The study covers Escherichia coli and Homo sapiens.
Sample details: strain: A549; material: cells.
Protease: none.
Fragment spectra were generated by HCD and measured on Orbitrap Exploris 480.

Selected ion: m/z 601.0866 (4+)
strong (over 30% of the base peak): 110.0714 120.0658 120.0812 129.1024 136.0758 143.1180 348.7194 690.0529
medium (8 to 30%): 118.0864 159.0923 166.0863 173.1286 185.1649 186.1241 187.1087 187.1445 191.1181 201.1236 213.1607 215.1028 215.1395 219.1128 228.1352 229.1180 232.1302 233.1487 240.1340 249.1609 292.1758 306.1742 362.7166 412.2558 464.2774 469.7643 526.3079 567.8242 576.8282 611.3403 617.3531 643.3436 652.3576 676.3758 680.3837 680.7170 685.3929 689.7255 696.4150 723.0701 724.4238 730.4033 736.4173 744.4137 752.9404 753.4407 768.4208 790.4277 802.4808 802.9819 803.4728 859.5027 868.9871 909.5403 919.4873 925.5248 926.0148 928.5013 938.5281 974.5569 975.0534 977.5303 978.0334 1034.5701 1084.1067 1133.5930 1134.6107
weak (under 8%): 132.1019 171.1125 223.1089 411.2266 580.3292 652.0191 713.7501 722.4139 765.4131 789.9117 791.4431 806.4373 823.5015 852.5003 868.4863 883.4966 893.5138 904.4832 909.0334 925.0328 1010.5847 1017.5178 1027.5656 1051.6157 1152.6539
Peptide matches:
1. GLHRFIVDLTVQEKEKYLNV [99%]
Formula: C110H177N29O31
Monoisotopic mass: 2400.3165 Da
Precursor error: +0.3 ppm
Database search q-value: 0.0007
Protein's organism: Homo sapiens
Measured neutral mass: 2400.317 Da
Residues the ladder does not order: G1-L2, H3-R4, V11-E13, K16-L18
What each peak is:
m/z 120.08: imm. F
m/z 136.08: imm. Y
m/z 110.07: imm. H
m/z 143.12: a2
m/z 469.76: b8++
m/z 567.82: b10-H2O++
m/z 576.83: b10++
m/z 724.42: b6
m/z 938.53: b8
m/z 1034.57: b9-NH3
m/z 362.72: b6++
m/z 611.34: b5
m/z 526.31: b9++
m/z 232.13: y2
m/z 215.10: y2-NH3
m/z 617.35: b11-H2O++
m/z 744.41: y18+++
m/z 306.17: b5++
m/z 118.09: y1
m/z 412.26: b7++
m/z 464.28: b4
m/z 1133.59: y9-NH3
m/z 171.11: b2
m/z 883.50: b15++
m/z 823.50: b7
m/z 893.51: y7
m/z 1152.65: b10
m/z 789.91: y13++
m/z 1051.62: b9
m/z 765.41: y6